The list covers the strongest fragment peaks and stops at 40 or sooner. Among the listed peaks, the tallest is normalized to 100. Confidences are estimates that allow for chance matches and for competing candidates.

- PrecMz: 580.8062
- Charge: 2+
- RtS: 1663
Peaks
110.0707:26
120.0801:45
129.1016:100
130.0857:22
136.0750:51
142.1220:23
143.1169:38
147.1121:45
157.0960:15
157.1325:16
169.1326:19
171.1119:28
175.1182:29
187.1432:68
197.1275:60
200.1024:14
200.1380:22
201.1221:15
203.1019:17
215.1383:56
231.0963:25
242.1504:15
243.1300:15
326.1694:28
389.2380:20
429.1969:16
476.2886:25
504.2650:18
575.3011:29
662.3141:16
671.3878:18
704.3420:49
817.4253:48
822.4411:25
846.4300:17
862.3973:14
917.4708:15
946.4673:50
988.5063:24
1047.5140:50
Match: no reliable match
Neutral mass: 1159.598 Da

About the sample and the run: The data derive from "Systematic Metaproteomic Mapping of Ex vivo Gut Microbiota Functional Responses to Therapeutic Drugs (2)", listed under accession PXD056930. Conditions of this sample: organism: human gut metagenome; material: feces (ex vivo cultured gut microbiota). Digested with trypsin. Fragmentation by HCD; spectra measured on Orbitrap Exploris 480.